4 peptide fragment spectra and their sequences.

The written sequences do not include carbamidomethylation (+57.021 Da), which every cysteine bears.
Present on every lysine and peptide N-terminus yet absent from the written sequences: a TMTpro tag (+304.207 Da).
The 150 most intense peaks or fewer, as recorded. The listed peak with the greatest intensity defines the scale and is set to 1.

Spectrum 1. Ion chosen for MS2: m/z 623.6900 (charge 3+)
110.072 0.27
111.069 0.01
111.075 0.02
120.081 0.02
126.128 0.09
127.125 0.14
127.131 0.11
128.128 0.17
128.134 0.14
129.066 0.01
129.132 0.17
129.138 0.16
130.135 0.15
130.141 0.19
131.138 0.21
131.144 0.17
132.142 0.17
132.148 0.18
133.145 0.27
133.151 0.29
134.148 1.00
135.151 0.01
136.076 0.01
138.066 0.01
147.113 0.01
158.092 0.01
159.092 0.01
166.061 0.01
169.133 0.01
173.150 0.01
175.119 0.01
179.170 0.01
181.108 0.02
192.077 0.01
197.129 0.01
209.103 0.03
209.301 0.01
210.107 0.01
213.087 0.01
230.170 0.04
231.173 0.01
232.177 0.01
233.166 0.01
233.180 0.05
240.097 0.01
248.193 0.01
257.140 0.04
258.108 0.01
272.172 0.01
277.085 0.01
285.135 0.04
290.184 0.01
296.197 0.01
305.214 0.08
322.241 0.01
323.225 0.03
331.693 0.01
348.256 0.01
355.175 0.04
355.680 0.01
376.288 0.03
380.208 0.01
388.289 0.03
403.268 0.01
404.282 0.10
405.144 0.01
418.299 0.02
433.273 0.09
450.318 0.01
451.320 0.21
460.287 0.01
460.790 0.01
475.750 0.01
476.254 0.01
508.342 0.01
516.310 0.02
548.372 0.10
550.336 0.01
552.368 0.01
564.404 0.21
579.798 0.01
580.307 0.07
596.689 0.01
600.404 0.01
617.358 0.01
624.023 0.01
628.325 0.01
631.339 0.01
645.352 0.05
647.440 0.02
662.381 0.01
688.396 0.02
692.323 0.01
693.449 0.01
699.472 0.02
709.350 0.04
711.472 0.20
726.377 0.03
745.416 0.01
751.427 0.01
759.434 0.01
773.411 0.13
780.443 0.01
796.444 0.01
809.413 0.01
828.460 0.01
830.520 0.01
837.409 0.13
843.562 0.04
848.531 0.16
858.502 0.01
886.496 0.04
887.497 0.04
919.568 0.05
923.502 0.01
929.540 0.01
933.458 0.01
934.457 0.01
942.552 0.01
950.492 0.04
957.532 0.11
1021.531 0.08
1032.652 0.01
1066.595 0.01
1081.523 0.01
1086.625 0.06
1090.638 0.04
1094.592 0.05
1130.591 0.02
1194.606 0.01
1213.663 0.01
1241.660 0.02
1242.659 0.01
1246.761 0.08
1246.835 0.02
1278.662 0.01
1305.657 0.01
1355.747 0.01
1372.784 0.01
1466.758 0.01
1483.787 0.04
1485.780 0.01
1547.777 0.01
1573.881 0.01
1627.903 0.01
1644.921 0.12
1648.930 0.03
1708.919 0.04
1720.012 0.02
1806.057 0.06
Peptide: QM[Oxidation]EQIAHFLK
Conf.: firm, 99%
Close rivals: none
Intensity explained: 79% | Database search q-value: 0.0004 | Protein match: Transgelin (TAGLN, A0A9F2KU61)
Peaks accounted for: imm H = 110.072; imm H M+1 = 111.075; imm F = 120.081; tag reporter = 126.128; tag reporter = 127.125; tag reporter = 127.131; tag reporter = 128.128; tag reporter = 128.134; tag reporter = 129.132; tag reporter = 129.138; tag reporter = 130.135; tag reporter = 130.141; tag reporter = 131.138; tag reporter = 131.144; tag reporter = 132.142; tag reporter = 132.148; tag reporter = 133.145; tag reporter = 133.151; tag reporter = 134.148; tag reporter = 135.151; internal AH-CO = 181.108; internal AH = 209.103; internal AH M+1 = 210.107; internal EQ-H2O = 240.097; internal HF-CO = 257.140; internal EQ = 258.108; internal M[Oxidation]E = 277.085; internal HF = 285.135; cleaved tag = 305.214; internal M[Oxidation]EQ = 405.144; b1 = 433.273; y1 = 451.320; y5^2+ = 460.287; b2-CH4SO = 516.310; y2 = 564.404; b7^2+ = 579.798; b2 = 580.307; b3-CH4SO = 645.352; b3-NH3 = 692.323; b3 = 709.350; y3 = 711.472; b4-CH4SO = 773.411; a4 = 809.413; y4-H2O = 830.520; b4 = 837.409; y4 = 848.531; b5-CH4SO = 886.496; b5-CH4SO M+1 = 887.497; y5 = 919.568; b5-NH3 = 933.458; b5 = 950.492; b6-CH4SO = 957.532; b6 = 1021.531; y6 = 1032.652; b7-CH4SO = 1094.592; b8-CH4SO = 1241.660; b8-CH4SO M+1 = 1242.659; b8 = 1305.657; y9-CH4SO = 1372.784

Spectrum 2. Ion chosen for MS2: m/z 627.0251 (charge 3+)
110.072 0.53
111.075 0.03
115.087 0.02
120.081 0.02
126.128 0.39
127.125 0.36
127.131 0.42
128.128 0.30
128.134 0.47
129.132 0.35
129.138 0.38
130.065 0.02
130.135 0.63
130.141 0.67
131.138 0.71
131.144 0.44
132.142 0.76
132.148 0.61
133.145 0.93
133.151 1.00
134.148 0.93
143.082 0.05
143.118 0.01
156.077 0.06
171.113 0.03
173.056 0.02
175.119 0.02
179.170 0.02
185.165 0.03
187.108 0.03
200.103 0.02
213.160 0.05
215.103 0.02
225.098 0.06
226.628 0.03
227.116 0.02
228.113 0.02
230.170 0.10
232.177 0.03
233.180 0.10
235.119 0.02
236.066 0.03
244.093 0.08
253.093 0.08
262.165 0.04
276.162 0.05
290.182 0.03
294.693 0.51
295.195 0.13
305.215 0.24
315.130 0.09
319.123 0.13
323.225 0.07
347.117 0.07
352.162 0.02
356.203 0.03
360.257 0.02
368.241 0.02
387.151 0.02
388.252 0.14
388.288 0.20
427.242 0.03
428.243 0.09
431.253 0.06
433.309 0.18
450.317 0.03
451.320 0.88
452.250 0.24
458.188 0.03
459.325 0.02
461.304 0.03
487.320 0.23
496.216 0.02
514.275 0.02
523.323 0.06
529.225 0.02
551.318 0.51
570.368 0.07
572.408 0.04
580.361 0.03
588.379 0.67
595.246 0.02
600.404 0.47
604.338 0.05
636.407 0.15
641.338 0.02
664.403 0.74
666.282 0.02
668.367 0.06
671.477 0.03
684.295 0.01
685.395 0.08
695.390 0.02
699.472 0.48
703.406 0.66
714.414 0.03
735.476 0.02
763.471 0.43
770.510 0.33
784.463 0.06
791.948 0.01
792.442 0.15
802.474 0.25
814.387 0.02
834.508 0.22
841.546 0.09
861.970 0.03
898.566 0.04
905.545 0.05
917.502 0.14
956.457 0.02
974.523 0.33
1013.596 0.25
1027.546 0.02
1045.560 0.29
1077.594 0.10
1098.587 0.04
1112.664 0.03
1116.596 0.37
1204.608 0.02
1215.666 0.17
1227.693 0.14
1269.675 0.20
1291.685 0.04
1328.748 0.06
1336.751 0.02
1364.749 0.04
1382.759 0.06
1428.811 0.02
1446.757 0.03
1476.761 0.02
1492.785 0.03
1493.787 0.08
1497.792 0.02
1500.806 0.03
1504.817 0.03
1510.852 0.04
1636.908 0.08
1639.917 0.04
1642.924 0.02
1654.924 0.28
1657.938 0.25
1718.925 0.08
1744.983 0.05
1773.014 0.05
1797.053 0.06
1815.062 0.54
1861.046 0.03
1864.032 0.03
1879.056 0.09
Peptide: M[Oxidation]VLVAAGDVDHK
Conf.: firm, 99%
Close rivals: none
Intensity explained: 83% | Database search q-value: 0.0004 | Protein match: Cytochrome b-c1 complex subunit 1, mitochondrial (LOC103055348, A0A9F2MWI5)
Peaks accounted for: imm H = 110.072; imm H M+1 = 111.075; internal AA-CO = 115.087; tag reporter = 126.128; tag reporter = 127.125; tag reporter = 127.131; tag reporter = 128.128; tag reporter = 128.134; tag reporter = 129.132; tag reporter = 129.138; tag reporter = 130.135; tag reporter = 130.141; tag reporter = 131.138; tag reporter = 131.144; tag reporter = 132.142; tag reporter = 132.148; tag reporter = 133.145; tag reporter = 133.151; tag reporter = 134.148; internal AA = 143.082; internal VA-CO = 143.118; internal VA = 171.113; internal GD = 173.056; internal VL-CO = 185.165; internal DV-CO = 187.108; internal AAG = 200.103; internal VL = 213.160; internal DV = 215.103; internal DH-CO = 225.098; internal AGD = 244.093; internal DH = 253.093; y2^2+ = 294.693; y2^2+ M+1 = 295.195; cleaved tag = 305.215; internal AAGD = 315.130; internal VDH = 352.162; internal GDVD = 387.151; y1-H2O = 433.309; y1 = 451.320; b1 = 452.250; b2-CH4SO = 487.320; y7-H2O^2+ = 514.275; a2 = 523.323; b2 = 551.318; y2-H2O = 570.368; y2 = 588.379; b3-CH4SO = 600.404; a3 = 636.407; b3 = 664.403; y3-H2O = 685.395; b4-CH4SO = 699.472; y3 = 703.406; y11^2+ = 714.414; a4 = 735.476; b4 = 763.471; b5-CH4SO = 770.510; y4-H2O = 784.463; y4 = 802.474; b5 = 834.508; b6-CH4SO = 841.546; b7-CH4SO = 898.566; b6 = 905.545; y5 = 917.502; y6 = 974.523; b8-CH4SO = 1013.596; y7-H2O = 1027.546; y7 = 1045.560; b8 = 1077.594; y8-H2O = 1098.587; b9-CH4SO = 1112.664; y8 = 1116.596; y9 = 1215.666; b10-CH4SO = 1227.693; b10 = 1291.685; y10 = 1328.748; b11-CH4SO = 1364.749; parent = 1879.056

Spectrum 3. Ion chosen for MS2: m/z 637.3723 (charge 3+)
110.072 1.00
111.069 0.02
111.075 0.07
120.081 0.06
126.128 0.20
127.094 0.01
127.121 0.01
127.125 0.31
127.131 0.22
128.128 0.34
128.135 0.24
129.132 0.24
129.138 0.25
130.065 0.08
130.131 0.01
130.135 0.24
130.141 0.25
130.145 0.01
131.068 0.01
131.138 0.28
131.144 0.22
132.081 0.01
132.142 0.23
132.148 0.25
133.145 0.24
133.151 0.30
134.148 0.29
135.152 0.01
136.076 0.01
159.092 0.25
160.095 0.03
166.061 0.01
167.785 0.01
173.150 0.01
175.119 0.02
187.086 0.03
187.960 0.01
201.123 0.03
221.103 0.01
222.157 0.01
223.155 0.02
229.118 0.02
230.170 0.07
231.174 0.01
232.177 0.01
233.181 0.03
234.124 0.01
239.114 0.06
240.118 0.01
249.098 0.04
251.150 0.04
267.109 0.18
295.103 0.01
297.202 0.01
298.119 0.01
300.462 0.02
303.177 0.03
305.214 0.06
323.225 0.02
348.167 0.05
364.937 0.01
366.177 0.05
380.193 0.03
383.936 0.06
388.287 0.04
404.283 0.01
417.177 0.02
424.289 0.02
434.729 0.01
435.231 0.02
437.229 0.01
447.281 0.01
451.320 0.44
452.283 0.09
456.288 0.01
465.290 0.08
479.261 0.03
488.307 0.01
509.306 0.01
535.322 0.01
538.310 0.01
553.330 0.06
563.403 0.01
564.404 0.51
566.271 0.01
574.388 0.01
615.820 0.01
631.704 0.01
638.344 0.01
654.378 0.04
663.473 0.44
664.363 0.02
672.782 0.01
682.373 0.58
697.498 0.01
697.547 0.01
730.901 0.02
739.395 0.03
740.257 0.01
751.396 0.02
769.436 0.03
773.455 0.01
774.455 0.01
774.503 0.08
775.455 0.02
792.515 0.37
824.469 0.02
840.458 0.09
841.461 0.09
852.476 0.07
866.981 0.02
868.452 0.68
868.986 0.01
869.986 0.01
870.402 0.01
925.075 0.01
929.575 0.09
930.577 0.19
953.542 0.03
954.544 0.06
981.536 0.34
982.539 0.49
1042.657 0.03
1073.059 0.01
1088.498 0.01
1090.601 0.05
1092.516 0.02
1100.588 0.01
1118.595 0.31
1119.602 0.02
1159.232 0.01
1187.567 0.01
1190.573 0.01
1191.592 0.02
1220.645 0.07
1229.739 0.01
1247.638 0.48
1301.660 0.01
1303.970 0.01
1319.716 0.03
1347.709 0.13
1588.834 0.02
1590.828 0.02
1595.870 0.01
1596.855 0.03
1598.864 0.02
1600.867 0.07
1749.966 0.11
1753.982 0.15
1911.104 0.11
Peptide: FTEWLHEVLK
Conf.: firm, 99%
Close rivals: none
Intensity explained: 81% | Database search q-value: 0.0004 | Protein match: Glutamine-rich protein 1 (QRICH1, A0A9F2QZB3)
Peaks accounted for: imm H = 110.072; imm H M+1 = 111.075; imm F = 120.081; tag reporter = 126.128; tag reporter = 127.121; tag reporter = 127.125; tag reporter = 127.131; tag reporter = 128.128; tag reporter = 128.135; tag reporter = 129.132; tag reporter = 129.138; tag reporter = 130.131; tag reporter = 130.135; tag reporter = 130.141; tag reporter = 130.145; tag reporter = 131.138; tag reporter = 131.144; tag reporter = 132.142; tag reporter = 132.148; tag reporter = 133.145; tag reporter = 133.151; tag reporter = 134.148; tag reporter = 135.152; imm W = 159.092; imm W M+1 = 160.095; internal EV-CO = 201.123; internal LH-CO = 223.155; internal EV = 229.118; internal HE-CO = 239.114; internal HE-CO M+1 = 240.118; internal HE-H2O = 249.098; internal LH = 251.150; internal HE = 267.109; cleaved tag = 305.214; internal HEV-H2O = 348.167; internal HEV = 366.177; internal LHE = 380.193; internal TEW = 417.177; a1 = 424.289; internal WLH = 437.229; y1 = 451.320; b1 = 452.283; y5-H2O^2+ = 456.288; y5^2+ = 465.290; internal LHEV = 479.261; b2-H2O = 535.322; b2 = 553.330; y2 = 564.404; internal EWLH = 566.271; a3 = 654.378; y3 = 663.473; b3-H2O = 664.363; b3 = 682.373; y4-H2O = 774.503; y4 = 792.515; a4 = 840.458; a4 M+1 = 841.461; b4 = 868.452; y5 = 929.575; a5 = 953.542; b5 = 981.536; y6 = 1042.657; a6 = 1090.601; b6-H2O = 1100.588; b6 = 1118.595; b6 M+1 = 1119.602; b7 = 1247.638

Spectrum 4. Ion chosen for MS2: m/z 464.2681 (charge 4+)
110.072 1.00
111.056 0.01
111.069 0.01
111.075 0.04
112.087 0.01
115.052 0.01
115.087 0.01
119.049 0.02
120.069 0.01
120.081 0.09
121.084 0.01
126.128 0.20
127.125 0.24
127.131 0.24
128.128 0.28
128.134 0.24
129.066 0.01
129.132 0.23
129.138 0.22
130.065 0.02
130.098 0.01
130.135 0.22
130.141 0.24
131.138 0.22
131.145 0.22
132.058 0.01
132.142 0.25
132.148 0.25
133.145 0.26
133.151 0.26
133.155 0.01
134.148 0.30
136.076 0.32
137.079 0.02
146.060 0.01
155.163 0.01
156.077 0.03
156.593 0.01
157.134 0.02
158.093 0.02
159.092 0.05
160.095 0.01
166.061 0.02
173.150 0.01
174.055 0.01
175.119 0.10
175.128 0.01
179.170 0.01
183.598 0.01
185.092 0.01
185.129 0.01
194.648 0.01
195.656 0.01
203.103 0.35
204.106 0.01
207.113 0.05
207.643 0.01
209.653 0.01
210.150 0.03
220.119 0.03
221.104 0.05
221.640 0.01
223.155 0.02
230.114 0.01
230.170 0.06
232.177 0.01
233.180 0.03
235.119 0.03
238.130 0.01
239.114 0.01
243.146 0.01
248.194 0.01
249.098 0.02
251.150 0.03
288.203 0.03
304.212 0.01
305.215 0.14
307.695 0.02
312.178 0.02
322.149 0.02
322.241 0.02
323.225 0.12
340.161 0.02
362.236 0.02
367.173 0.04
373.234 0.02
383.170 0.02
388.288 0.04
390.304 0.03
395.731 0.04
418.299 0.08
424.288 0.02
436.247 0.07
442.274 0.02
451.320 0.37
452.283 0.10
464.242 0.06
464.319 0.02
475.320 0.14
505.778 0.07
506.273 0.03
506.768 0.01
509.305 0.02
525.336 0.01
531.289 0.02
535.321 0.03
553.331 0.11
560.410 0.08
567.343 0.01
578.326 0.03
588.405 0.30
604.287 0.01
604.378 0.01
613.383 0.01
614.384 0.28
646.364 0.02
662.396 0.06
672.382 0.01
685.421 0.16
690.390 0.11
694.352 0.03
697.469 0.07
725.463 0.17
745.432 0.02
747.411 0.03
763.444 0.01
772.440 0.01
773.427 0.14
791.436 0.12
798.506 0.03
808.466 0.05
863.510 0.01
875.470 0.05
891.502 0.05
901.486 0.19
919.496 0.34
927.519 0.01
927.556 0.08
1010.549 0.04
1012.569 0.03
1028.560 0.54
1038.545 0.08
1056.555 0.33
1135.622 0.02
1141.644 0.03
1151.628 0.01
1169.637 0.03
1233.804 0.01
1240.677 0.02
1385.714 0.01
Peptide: FTHTQHLAYK
Conf.: firm, 99%
Close rivals: none
Intensity explained: 74% | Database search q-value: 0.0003 | Protein match: Coiled-coil domain-containing protein 22 (CCDC22, A0A9F2KUU5)
Peaks accounted for: imm H = 110.072; imm H M+1 = 111.075; imm F = 120.081; imm F M+1 = 121.084; tag reporter = 126.128; tag reporter = 127.125; tag reporter = 127.131; tag reporter = 128.128; tag reporter = 128.134; tag reporter = 129.132; tag reporter = 129.138; tag reporter = 130.135; tag reporter = 130.141; tag reporter = 131.138; tag reporter = 131.145; tag reporter = 132.142; tag reporter = 132.148; tag reporter = 133.145; tag reporter = 133.151; tag reporter = 133.155; tag reporter = 134.148; imm Y = 136.076; imm Y M+1 = 137.079; internal LA-CO = 157.134; internal LA = 185.129; internal TH-H2O = 221.104; internal HL-CO = 223.155; internal TQ = 230.114; internal TH = 239.114; internal HL = 251.150; cleaved tag = 305.215; y2^2+ = 307.695; internal THT-H2O = 322.149; internal THT = 340.161; internal HTQ = 367.173; a1 = 424.288; y1 = 451.320; b1 = 452.283; a2 = 525.336; b2-H2O = 535.321; b2 = 553.331; y2 = 614.384; a3 = 662.396; b3-H2O = 672.382; y3 = 685.421; b3 = 690.390; a4 = 763.444; b4-H2O = 773.427; b4 = 791.436; y4 = 798.506; a5 = 891.502; b5-H2O = 901.486; b5 = 919.496; a6 = 1028.560; b6-H2O = 1038.545; b6 = 1056.555; a7 = 1141.644; b7-H2O = 1151.628; b7 = 1169.637; b8 = 1240.677

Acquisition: Species sampled: Python bivittatus. The study asks how post-prandial cardiac hypertrophy in Burmese pythons regresses during fasting after a meal. Python ventricular tissue from several feeding timepoints (2 pythons per timepoint, 2 preparations per ventricle) was profiled by TMT-based proteomics alongside transcriptomics, and FoxO1 function was tested in cultured cardiomyocytes treated with post-fed python plasma. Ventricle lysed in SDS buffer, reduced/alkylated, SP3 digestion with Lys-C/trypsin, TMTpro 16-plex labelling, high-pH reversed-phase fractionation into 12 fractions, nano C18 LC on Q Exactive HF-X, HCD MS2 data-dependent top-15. Digestion protease: trypsin. Tandem mass spectra were obtained on Q Exactive HF-X. Peaks come from MaxQuant's processed lists, in which most multiply charged fragments are given as 1+.